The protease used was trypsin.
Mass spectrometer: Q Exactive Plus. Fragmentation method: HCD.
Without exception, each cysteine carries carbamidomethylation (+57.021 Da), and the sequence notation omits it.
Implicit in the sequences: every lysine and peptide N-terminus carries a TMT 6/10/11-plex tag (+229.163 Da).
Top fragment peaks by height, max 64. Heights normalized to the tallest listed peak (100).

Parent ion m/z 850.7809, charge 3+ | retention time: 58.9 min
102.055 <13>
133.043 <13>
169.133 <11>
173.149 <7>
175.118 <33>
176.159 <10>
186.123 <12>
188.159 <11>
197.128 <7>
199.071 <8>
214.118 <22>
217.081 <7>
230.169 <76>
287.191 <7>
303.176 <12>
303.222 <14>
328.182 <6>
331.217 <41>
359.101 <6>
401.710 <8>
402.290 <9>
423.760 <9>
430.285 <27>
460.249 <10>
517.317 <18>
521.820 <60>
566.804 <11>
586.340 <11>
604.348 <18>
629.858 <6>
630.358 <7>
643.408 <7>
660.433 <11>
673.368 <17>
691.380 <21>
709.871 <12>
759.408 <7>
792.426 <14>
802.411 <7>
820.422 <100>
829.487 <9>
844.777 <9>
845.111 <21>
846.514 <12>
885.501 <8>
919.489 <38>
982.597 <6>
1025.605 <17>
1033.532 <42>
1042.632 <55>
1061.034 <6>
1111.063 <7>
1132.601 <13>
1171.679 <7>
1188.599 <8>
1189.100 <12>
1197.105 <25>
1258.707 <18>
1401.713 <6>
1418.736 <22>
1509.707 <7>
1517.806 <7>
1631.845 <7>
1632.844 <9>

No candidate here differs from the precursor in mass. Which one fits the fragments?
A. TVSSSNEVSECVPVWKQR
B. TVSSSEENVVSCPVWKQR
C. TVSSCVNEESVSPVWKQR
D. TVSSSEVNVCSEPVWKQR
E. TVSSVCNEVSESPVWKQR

Candidate D, TVSSSEVNVCSEPVWKQR. Matched b and y ions per candidate: 17 for A, 15 for B, 13 for C, 26 for D and 16 for E.

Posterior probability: 0.99
Annotated peaks: immonium E = 102.055, immonium C(cam) = 133.043, PV-CO internal = 169.133, y1 = 175.118, VN-CO internal = 186.123, PV internal = 197.128, SE-H2O internal = 199.071, VN internal = 214.118, SE internal = 217.081, cleaved tag = 230.169, y2 = 303.176, a1 = 303.222, b1 = 331.217, a2 = 402.290, y4 2+ = 423.760, b2 = 430.285, b3 = 517.317, y6 2+ = 521.820, y7 2+ = 586.340, b4 = 604.348, y8 2+ = 629.858, y8 2+ 13C = 630.358, y3-NH3 = 643.408, y3 = 660.433, b5-H2O = 673.368, b5 = 691.380, y9 2+ = 709.871, y10 2+ = 759.408, a6 = 792.426, b6-H2O = 802.411, b6 = 820.422, y4-NH3 = 829.487, p-H2O 3+ = 844.777, p-NH3 3+ = 845.111, y4 = 846.514, b7 = 919.489, y6-NH3 = 1025.605, b8 = 1033.532, y6 = 1042.632, y16 2+ = 1061.034, b9 = 1132.601, y7 = 1171.679, y8 = 1258.707, y9-NH3 = 1401.713, y9 = 1418.736, y10 = 1517.806, y11 = 1631.845, y11 13C = 1632.844